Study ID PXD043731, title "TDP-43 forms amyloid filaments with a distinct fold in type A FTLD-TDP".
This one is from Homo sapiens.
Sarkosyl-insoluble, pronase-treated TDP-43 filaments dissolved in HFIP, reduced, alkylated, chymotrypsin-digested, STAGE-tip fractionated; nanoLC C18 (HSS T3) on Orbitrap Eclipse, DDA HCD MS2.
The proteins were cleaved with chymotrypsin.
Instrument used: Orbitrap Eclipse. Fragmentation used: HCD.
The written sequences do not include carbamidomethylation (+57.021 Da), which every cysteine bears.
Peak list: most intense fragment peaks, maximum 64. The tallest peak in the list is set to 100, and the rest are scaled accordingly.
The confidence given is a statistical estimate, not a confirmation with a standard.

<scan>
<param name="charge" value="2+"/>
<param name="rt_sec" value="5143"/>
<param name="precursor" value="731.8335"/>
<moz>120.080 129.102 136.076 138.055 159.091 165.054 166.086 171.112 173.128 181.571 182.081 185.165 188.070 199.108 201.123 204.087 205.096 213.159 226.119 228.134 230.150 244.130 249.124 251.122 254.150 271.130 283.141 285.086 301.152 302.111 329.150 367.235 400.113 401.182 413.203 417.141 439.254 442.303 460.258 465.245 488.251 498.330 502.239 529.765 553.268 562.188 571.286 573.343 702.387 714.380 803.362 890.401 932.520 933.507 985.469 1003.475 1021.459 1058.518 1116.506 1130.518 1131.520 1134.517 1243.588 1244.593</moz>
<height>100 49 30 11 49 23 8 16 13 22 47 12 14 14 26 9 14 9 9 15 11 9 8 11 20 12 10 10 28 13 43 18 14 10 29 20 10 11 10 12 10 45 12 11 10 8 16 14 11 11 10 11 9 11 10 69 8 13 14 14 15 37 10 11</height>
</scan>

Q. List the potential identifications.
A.
  LSKLMEEGDMFY (99%)

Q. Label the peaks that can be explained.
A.
  182.081 y1
  329.150 y2
  201.123 b2
  442.303 b4
  573.343 b5
  702.387 b6
  1003.475 b9
  502.239 b9^2+
  1134.517 b10
  985.469 b9-18
  1116.506 b10-18
  173.128 a2
  460.258 SKLM internal
  120.080 imm F
  136.076 imm Y